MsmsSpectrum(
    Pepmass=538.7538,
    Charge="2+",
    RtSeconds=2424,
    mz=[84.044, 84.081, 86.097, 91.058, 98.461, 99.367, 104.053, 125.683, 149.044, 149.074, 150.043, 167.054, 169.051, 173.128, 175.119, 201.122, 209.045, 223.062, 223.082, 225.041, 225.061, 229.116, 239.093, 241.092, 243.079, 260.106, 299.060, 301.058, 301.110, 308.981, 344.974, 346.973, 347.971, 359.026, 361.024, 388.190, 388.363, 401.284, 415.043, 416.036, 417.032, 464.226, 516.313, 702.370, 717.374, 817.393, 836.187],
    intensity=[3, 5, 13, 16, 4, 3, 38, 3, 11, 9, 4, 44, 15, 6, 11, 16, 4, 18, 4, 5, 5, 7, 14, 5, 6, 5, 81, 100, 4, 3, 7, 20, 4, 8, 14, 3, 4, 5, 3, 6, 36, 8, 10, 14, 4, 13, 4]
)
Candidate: MQDADDILR (prob. 0.98)
Modifications: none
Molecular formula: C43H73N13O17S
Calculated monoisotopic mass: 1075.4968 Da
Precursor mass error: -3.5 ppm
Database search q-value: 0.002
Labelled peaks: 104.053 [Imm-M] | 702.370 [y6+] | 86.097 [Imm-L/I] | 817.393 [y7+] | 175.119 [y1+] | 516.313 [y4+] | 464.226 [y8-H2O++] | 243.079 [b2-NH3+] | 401.284 [y3+] | 260.106 [b2+] | 84.044 [Imm-Q-NH3]

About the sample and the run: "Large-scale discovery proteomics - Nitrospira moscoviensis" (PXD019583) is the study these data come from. Species sampled: Nitrospira moscoviensis. Sample details: run type: fraction series; strain: M-1; genome: NZ_CP011801.1; material: cells; medium: NOB mineral salts medium with nitrite; setting: membrane bioreactor, steady state; extract: soluble protein fraction, high pH reversed-phase fractionated; fraction: high pH fraction 1. Protein digestion was performed with trypsin. Instrument: Q Exactive.